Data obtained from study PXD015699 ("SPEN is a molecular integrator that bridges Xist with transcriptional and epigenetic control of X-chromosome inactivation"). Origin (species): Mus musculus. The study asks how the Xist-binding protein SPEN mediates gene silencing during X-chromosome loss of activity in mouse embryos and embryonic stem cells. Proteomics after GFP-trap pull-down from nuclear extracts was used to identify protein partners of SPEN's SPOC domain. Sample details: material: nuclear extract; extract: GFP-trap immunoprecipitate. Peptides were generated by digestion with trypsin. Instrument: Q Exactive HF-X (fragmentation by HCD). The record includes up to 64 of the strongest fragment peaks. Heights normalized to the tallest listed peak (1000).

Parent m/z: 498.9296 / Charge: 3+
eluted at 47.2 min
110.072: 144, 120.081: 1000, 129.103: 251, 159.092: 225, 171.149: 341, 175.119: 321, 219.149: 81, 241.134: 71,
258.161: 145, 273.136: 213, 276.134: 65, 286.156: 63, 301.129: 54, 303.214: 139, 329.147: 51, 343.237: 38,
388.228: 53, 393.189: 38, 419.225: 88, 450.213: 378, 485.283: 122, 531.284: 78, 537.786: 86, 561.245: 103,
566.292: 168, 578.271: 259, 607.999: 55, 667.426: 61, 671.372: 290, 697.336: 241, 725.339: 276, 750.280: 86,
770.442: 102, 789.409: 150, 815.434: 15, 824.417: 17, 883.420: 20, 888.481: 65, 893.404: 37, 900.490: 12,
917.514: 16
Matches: {"KTIVNDVFQGSMR": "99%"}
Mods: none
Molecular formula: C64H107N19O20S
Theoretical neutral mass: 1493.7660 Da
Precursor mass error: +0.6 ppm
Intensity explained: 49%
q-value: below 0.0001
Species: Mus musculus
Measured neutral mass: 1493.767 Da
Order taken from the database: K1-I3, V4-D6, S11-M12
Fragment matches: 175.119 -> y1, 393.189 -> y3, 450.213 -> y4, 578.271 -> y5, 725.339 -> y6, 824.417 -> y7, 343.237 -> b3, 671.372 -> b6, 770.442 -> b7, 917.514 -> b8, 561.245 -> y5-17, 900.490 -> b8-17, 276.134 -> int(FQ), 329.147 -> int(VND), 120.081 -> imm F